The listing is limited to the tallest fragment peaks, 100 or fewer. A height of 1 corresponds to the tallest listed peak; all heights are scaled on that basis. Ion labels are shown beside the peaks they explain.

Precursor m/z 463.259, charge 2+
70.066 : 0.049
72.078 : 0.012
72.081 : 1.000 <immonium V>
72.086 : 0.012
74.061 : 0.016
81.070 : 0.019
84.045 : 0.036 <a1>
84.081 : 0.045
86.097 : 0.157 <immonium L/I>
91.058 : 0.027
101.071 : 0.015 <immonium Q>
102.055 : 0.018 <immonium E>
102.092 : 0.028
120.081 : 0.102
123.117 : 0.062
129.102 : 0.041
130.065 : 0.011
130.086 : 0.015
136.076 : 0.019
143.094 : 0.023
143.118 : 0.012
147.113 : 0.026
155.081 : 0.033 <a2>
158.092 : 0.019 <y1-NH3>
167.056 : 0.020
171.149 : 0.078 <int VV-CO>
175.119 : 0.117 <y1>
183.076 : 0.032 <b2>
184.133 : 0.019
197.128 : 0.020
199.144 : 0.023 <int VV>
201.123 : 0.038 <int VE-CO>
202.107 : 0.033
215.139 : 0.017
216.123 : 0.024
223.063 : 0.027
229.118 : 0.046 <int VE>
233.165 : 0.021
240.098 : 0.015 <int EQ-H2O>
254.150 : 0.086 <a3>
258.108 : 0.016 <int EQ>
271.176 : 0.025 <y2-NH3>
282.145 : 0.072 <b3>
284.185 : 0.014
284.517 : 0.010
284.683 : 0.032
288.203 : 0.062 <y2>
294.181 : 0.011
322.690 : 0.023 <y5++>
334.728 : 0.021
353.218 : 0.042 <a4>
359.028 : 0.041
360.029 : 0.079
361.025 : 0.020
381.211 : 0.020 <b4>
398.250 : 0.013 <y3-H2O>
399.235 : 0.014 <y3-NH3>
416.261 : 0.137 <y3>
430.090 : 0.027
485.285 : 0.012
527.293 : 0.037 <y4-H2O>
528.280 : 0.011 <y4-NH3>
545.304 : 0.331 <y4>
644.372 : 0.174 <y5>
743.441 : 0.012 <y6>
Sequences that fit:
1. (-17.03)-QAVVEQLR [near certain]
Modified residues: cyclisation to pyroglutamate on the N-terminus; Chemical formula: C40H68N12O13; Matched intensity: 74%; Source protein: Large ribosomal subunit protein uL10 (rplJ, B5Y932); Stretches of unproven order: Q1-A2

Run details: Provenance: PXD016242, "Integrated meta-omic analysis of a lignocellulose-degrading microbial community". Recorded for this sample: organism: SEM1b microbial consortium (Ruminiclostridium thermocellum, Coprothermobacter proteolyticus, Methanothermobacter thermautotrophicus and others); material: cells from culture; medium: spruce cellulose medium; time: 13 h. Proteolytic enzyme: trypsin. The instrument was Q Exactive, and the fragmentation method was HCD.